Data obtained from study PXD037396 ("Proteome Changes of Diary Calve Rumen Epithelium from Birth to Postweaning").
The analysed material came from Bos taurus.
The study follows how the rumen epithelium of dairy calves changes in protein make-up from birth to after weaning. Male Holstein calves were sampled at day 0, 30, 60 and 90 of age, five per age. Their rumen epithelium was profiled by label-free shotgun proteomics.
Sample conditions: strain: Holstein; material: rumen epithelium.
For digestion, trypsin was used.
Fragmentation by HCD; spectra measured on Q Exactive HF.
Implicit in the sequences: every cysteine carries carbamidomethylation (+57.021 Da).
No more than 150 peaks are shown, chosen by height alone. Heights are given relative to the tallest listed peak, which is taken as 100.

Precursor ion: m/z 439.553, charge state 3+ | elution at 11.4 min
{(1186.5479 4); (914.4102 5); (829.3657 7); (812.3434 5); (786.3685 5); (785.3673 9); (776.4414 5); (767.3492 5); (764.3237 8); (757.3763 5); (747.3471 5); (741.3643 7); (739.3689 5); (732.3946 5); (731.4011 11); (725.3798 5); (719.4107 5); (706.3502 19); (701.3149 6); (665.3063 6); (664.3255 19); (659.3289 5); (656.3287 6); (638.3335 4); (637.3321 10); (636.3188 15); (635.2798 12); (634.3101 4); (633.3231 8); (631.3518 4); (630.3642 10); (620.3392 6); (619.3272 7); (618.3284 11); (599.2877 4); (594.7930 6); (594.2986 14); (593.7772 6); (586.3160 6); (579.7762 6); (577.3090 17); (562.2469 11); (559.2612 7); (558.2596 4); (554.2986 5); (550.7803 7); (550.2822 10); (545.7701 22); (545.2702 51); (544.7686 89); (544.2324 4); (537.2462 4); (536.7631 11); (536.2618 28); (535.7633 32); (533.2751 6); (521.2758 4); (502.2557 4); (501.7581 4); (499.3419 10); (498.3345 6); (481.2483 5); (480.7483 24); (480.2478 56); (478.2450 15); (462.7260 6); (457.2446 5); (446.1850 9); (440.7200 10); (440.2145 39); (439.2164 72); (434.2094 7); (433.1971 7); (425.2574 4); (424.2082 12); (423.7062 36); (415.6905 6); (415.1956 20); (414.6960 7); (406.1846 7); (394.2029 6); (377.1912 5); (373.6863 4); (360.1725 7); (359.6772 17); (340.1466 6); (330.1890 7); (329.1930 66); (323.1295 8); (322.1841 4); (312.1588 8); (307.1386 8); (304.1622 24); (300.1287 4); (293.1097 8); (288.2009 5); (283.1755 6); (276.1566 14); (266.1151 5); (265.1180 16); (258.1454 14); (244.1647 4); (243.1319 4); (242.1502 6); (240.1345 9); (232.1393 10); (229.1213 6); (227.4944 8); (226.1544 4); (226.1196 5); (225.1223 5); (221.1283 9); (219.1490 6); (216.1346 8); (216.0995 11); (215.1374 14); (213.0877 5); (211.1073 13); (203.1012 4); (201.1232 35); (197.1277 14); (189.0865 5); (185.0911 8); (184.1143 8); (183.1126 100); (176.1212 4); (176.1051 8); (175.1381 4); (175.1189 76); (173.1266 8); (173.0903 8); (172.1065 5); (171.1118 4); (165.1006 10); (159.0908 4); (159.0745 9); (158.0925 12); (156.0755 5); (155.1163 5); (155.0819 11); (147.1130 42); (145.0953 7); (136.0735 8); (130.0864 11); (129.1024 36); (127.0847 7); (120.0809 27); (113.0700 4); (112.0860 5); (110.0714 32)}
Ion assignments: 175.1189 is y1, 304.1622 is y2, 562.2469 is y4, 359.6772 is y5++, 423.7062 is y6++, 480.2478 is y7++, 544.7686 is y8++, 594.2986 is y9++, 229.1213 is b2, 158.0925 is y1-NH3, 415.1956 is y3-H2O, 544.2324 is y4-H2O, 701.3149 is y5-NH3, 414.6960 is y6-H2O++, 535.7633 is y8-H2O++, 211.1073 is b2-H2O, 340.1466 is b3-H2O, 434.2094 is b7-NH3++, 201.1232 is a2, 112.0860 is immonium R-NH3, 176.1212 is y1 isotope, 424.2082 is y6++ isotope, 480.7483 is y7++ isotope, 481.2483 is y7++ 2nd isotope, 536.2618 is y8-H2O++ isotope, 536.7631 is y8-H2O++ 2nd isotope, 545.2702 is y8++ isotope, 545.7701 is y8++ 2nd isotope
Candidate sequences:
  EVELQREEER (very strong)
Modifications: none; Intensity explained: 34%; Protein: Trichohyalin (TCHH, A0A3Q1LZM5); Taxon: Bos taurus; Neutral mass: 1315.637 Da